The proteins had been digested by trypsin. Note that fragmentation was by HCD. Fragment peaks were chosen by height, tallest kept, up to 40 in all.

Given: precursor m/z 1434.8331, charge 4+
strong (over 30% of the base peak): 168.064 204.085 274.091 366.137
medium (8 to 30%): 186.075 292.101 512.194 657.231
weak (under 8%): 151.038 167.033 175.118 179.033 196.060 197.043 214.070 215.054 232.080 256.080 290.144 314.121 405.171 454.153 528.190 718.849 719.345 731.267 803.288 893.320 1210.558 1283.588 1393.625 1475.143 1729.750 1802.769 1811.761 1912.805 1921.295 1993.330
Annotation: -
Sequence: not identified
Precursor neutral mass: 5735.303 Da